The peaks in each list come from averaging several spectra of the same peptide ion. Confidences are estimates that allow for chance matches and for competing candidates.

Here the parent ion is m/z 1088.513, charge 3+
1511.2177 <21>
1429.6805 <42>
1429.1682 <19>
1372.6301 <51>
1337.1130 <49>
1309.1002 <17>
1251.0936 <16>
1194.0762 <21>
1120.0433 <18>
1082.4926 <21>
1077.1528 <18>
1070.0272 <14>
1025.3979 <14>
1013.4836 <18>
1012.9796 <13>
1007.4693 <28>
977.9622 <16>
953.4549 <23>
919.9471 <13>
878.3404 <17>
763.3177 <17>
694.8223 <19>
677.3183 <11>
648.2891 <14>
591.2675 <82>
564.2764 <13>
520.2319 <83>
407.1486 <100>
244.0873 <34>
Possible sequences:
1. NEYLAGDDFTLADLSHLPNSHYIVNSSDR: fairly high
Annotated peaks: 407.15 (b3), 520.23 (b4), 591.27 (b5), 1372.63 (y25++), 1337.11 (y24++), 1429.68 (y26++ isotope), 244.09 (b2), 1007.47 (y27+++), 953.45 (y8), 1082.49 (p-H2O+++), 1429.17 (y26++), 694.82 (y12++), 1120.04 (y20++), 1013.48 (y18++ isotope), 763.32 (b7), 878.34 (b8), 1251.09 (y22++), 648.29 (b6), 1025.40 (b9), 919.95 (y16++), 1012.98 (y18++), 677.32 (y6)

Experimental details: Species of origin: Zea mays. Frag. method: CID.